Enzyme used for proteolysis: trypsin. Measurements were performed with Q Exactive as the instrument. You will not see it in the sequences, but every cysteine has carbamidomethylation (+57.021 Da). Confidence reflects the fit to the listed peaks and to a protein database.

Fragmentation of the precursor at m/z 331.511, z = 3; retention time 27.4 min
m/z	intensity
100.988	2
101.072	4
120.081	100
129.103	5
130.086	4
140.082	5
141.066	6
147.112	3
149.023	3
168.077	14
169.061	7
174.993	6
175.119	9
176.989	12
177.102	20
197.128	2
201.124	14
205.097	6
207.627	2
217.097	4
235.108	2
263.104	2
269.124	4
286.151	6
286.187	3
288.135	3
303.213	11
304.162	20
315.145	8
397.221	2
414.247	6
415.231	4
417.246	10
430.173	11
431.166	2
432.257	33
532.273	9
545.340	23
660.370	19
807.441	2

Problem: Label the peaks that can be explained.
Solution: imm F at 120.081, y3 at 432.257, y4 at 545.340, int GF-CO at 177.102, y5 at 660.370, b2-H2O at 168.077, b4-H2O at 430.173, y2 at 303.213, b3-H2O at 315.145, b2-NH3 at 169.061, int GF at 205.097, int ER at 286.151, y3-H2O at 414.247, y1-H2O at 129.103, y1-NH3 at 130.086, a1 at 101.072, y3-NH3 at 415.231, y2-NH3 at 286.187, y1 at 147.112, int FD-CO at 235.108, int FD at 263.104, y3-H2O(2+) at 207.627, y6 at 807.441

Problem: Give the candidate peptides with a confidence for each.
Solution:
#1 QGFDIERK (almost certain, 99%)

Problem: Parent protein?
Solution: Large ribosomal subunit protein bL9 (rplI, A0A0B7GV99, Treponema phagedenis), residues 105 to 112.

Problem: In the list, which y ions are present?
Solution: y1, y2, y3, y4, y5 and y6.

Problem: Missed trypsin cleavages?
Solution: 1 altogether: after R7.